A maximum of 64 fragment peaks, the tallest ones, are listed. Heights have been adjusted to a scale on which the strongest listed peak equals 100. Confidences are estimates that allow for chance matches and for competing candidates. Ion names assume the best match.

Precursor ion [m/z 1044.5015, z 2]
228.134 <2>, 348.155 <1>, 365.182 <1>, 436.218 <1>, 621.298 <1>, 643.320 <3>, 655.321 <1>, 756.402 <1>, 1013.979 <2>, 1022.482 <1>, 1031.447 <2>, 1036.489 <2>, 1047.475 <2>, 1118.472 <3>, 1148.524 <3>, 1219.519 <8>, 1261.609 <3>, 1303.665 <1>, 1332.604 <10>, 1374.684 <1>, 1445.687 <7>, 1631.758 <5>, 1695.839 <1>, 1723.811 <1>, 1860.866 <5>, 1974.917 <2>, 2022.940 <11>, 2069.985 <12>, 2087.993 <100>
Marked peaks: no assignments
Leading candidate: not identified

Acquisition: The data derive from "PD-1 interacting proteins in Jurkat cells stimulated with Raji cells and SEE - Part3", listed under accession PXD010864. This one is from Homo sapiens. Recorded for this sample: strain: Jurkat T cells with Raji B cells; material: cell lysate; extract: Strep-Tactin affinity purification of PD-1 complexes. Proteins were proteolysed with trypsin. MS used: Orbitrap Fusion Lumos. Charge deconvolution was applied to those fragments whose charge was readable.